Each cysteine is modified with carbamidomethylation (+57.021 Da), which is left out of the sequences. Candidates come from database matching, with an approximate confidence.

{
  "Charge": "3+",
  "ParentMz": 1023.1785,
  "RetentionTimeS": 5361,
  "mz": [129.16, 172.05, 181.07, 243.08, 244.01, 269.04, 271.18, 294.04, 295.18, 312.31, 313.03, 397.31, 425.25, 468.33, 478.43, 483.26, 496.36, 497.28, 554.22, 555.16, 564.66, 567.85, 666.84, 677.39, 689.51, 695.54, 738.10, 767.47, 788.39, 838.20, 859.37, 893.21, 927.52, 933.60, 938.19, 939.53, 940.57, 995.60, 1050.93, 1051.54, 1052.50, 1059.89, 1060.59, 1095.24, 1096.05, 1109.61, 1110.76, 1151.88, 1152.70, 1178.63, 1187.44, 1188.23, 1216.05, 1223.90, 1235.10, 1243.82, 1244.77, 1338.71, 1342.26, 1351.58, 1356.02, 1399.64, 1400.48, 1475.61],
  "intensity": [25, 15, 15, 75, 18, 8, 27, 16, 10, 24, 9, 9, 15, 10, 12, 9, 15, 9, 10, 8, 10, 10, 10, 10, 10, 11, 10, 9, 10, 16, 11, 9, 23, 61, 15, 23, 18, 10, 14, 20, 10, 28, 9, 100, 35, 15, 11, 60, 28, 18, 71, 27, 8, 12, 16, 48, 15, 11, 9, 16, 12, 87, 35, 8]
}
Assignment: GGGVPTLIAIAQDASGNAHDLGLSYASANGGGR
Confidence: high
Elemental formula: C129H207N41O46; Monoisotopic mass: 3066.5119 Da; Precursor error: +0.6 ppm; Observed mass: 3066.514 Da
Ion assignments: 172.05 b(3), 271.18 b(4), 554.22 y(17)+++ or a(7), 677.39 b(8)-H2O, 689.51 y(8), 695.54 b(8), 738.10 y(15)++, 859.37 y(18)++, 933.60 y(29)+++, 938.19 y(20)++, 939.53 y(10), 995.60 y(21)++, 1059.89 y(22)++, 1060.59 b(12)-H2O, 1095.24 y(23)++, 1109.61 y(12), 1110.76 y(12) 13C, 1151.88 y(24)++, 1187.44 y(25)++, 1243.82 y(26)++, 1351.58 b(15), 1399.64 y(29)++

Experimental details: Organism: Methylorubrum extorquens PA1. Conditions of this sample: strain: PA1; material: bacterial cells. The sample was digested using trypsin. Fragmentation by HCD; spectra measured on Orbitrap Fusion. Expect fragment mass errors of up to 0.5 m/z.